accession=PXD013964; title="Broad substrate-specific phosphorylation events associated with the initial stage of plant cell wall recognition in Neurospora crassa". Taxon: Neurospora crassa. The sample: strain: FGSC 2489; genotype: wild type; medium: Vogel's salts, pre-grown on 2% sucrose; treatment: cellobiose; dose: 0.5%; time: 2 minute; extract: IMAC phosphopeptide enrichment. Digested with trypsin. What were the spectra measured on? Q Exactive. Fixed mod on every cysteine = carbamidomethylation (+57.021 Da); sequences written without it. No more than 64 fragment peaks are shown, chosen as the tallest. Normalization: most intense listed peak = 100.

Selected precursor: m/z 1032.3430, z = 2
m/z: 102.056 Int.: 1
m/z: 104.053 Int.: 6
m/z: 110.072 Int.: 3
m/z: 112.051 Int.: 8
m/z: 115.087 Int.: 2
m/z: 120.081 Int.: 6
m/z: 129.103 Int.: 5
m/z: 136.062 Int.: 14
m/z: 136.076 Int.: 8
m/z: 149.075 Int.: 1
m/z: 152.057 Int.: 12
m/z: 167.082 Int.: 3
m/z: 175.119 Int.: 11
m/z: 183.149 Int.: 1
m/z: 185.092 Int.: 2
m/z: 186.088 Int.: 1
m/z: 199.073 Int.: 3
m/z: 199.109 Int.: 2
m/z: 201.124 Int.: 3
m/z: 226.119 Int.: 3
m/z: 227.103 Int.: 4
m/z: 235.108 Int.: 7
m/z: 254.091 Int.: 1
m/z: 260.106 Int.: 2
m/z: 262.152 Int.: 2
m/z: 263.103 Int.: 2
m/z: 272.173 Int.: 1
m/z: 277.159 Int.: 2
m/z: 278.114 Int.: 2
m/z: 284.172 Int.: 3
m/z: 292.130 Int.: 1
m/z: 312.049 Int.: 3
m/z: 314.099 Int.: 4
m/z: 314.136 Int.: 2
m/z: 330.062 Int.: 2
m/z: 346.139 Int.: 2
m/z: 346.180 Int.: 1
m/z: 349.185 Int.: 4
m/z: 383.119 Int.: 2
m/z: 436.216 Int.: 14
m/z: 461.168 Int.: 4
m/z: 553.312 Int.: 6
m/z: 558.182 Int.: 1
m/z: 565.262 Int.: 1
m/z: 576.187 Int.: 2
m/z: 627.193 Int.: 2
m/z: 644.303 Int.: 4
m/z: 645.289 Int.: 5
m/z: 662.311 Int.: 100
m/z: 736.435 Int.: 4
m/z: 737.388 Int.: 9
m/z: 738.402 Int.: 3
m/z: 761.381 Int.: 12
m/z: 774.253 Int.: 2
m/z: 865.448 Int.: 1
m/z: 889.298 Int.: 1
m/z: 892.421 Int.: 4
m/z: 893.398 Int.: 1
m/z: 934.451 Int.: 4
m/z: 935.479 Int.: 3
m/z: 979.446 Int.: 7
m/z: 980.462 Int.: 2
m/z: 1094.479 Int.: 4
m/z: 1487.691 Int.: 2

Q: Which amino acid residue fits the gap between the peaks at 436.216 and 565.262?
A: The distance between the peaks is 129.046, which fits the residue mass of glutamate (E), 129.043.

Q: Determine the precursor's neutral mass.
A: 2062.671 Da = 2 × (m/z − 1.00728).

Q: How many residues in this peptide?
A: Number of residues: 17.

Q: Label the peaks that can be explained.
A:
175.119: y1 +R
262.152: y2 +S
349.185: y3 +S
436.216: y4 +S
565.262: y5 +E
662.311: y6 +P
761.381: y7 +V
892.421: y8 +M
979.446: y9 +S
1094.479: y10 +D
263.103: b2 +DF
644.303: y6-H2O
645.289: y6-NH3
346.139: b3-H3PO4
461.168: b4-H3PO4
235.108: a2
199.109: internal PE-CO
227.103: internal PE
314.136: internal PES
102.056: immonium E
104.053: immonium M
120.081: immonium F

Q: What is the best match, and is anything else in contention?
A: DFT(ph)DDS(ph)EDSMVPESSSR
Conf.: 99%
Runners-up: n/a

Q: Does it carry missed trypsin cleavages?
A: Count: 0.